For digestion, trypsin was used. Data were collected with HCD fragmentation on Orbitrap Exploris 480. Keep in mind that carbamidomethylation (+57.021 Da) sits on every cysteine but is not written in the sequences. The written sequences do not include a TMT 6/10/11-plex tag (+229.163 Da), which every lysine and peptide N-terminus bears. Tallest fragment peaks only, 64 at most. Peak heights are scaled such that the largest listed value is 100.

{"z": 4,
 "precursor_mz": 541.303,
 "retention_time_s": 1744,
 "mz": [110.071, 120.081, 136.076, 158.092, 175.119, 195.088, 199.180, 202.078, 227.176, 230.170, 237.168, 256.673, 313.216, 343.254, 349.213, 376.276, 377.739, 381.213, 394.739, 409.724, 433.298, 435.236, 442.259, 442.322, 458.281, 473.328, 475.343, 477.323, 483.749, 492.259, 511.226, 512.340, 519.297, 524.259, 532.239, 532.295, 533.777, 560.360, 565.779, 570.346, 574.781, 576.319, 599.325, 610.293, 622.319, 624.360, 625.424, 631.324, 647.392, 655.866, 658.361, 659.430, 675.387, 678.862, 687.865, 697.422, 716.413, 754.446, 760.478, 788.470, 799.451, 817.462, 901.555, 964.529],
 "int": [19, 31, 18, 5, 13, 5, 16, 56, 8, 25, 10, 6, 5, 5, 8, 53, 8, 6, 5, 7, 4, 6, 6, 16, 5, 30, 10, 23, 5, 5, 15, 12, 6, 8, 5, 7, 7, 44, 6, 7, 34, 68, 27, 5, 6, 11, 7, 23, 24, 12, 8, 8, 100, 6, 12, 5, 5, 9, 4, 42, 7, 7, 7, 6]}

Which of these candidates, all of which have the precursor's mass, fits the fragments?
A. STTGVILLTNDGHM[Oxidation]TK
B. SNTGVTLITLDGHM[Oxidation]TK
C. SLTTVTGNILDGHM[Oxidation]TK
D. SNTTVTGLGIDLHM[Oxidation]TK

STTGVILLTNDGHM[Oxidation]TK, labeled A. Matched b and y ions by option: 14 for A, 6 for B, 5 for C and 5 for D.

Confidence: very strong
Fragment matches: H immonium at 110.071, internal-GH at 195.088, internal-IL-CO at 199.180, internal-IL at 227.176, whole tag at 230.170, y4-CH4SO^2 at 349.213, y1 at 376.276, y4^2 at 381.213, y5^2 at 409.724, y2 at 477.323, y7-CH4SO^2 at 492.259, b3 at 519.297, y7^2 at 524.259, y3-CH4SO at 560.360, y8-H2O^2 at 565.779, y8^2 at 574.781, b4 at 576.319, y9-CH4SO^2 at 599.325, y9-H2O^2 at 622.319, y3 at 624.360, y9^2 at 631.324, a5 at 647.392, y10-CH4SO^2 at 655.866, b5 at 675.387, y10-H2O^2 at 678.862, y10^2 at 687.865, y4-CH4SO at 697.422, y5-CH4SO at 754.446, a6 at 760.478, b6 at 788.470, b7 at 901.555